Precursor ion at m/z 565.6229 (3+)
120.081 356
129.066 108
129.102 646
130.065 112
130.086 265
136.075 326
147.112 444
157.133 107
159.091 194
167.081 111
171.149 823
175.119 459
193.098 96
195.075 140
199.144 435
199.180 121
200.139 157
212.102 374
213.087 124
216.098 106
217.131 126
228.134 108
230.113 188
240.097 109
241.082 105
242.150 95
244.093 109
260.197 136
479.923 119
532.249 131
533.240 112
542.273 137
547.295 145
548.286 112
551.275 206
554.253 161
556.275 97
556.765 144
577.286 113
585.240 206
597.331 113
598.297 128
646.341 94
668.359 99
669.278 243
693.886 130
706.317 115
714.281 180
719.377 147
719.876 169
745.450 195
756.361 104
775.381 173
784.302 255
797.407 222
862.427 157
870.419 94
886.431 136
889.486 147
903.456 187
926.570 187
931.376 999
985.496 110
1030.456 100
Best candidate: QEPNLQVDHM(+15.99)NLLK
P(correct): 90%
Molecular formula: C72H119N21O24S | Error: +0.7 ppm | Share of listed intensity explained: 23% | Protein match: Nucleobindin-1 (Nucb1, Q02819) | Residues: 122-135 | Order not shown by the fragments: Q1-E2, P3-Q6, D8-L12
Peaks accounted for: 147.112 is y1; 260.197 is y2; 886.431 is y7; 985.496 is y8; 719.377 is y12^2; 479.923 is y12^3; 129.102 is y1-H2O; 130.086 is y1-NH3; 548.286 is y9-H2O^2; 775.381 is y13-NH3^2; 240.097 is b2-H2O; 241.082 is b2-NH3; 230.113 is a2; 719.876 is y12^2+i

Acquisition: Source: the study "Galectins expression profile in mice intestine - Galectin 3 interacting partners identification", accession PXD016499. The sample analysed here came from Mus musculus. Recorded for this sample: strain: C57BL/6; material: jejunum enterocytes. Proteolysis was carried out with trypsin. How were the ions fragmented? By HCD.